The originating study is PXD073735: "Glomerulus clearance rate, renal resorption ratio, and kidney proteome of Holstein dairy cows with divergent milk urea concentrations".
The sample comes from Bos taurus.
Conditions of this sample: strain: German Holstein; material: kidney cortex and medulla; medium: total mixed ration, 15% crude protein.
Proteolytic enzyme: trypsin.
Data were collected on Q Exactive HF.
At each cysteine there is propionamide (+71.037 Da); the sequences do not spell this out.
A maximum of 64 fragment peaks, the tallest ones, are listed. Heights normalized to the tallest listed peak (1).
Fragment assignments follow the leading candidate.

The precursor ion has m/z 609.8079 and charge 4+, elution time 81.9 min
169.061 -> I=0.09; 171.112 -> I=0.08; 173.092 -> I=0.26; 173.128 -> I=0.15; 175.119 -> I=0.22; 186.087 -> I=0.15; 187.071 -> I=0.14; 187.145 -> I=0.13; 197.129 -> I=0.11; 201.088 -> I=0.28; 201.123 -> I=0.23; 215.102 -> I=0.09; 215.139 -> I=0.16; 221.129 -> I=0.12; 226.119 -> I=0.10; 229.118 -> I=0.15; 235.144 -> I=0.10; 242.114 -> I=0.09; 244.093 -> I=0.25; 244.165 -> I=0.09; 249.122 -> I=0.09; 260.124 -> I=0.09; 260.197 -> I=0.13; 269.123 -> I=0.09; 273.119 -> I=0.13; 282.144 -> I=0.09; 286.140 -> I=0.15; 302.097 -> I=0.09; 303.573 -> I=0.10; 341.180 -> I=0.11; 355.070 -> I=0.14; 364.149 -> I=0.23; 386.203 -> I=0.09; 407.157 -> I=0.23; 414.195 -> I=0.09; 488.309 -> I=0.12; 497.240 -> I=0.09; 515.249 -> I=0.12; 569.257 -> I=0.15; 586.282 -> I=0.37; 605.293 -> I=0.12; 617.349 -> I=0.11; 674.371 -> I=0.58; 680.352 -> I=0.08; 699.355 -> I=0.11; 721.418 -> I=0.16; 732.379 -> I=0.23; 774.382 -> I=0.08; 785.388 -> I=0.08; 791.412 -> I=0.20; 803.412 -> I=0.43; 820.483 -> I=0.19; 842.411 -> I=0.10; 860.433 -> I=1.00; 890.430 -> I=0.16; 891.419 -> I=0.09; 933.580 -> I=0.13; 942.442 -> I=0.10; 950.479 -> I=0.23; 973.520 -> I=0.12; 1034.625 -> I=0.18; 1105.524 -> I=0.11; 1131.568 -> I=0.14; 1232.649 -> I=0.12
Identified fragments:
y2 +IK: 260.20
y3 2+ +L: 187.15
y4 +D: 488.31
y5 +E: 617.35
y6 +G: 674.37
y7 +E: 803.41
y8 +G: 860.43
y9 +I: 973.52
y11 +GT: 1131.57
y12 +T: 1232.65
b2 +AE: 201.09
b5 +ISN: 515.25
b6 +A: 586.28
b7 +I: 699.36
b9 +DQ: 942.44
b10 +Y: 1105.52
y7-H2O: 785.39
y8-H2O: 842.41
b5-H2O: 497.24
b6-NH3: 569.26
a2: 173.09
internal-GE-H2O: 169.06
internal-IG: 171.11
internal-IS-CO: 173.13
internal-NA: 186.09
internal-GE: 187.07
internal-TI-H2O: 197.13
internal-IS: 201.12
internal-TI: 215.14
internal-ID: 229.12
internal-TGT-H2O: 242.11
internal-DQ: 244.09
internal-TGT: 260.12
internal-SNA: 273.12
internal-GED: 302.10
internal-ISNA: 386.20
internal-DQY: 407.16
internal-NAID: 414.20
Proposed peptides:
1) AEISNAIDQYVTGTIGEGEDLIK, probability 0.99
Modified residues: none; Chemical formula: C105H170N26O40; Explained intensity: 66%; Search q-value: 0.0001; Taxon: Bos taurus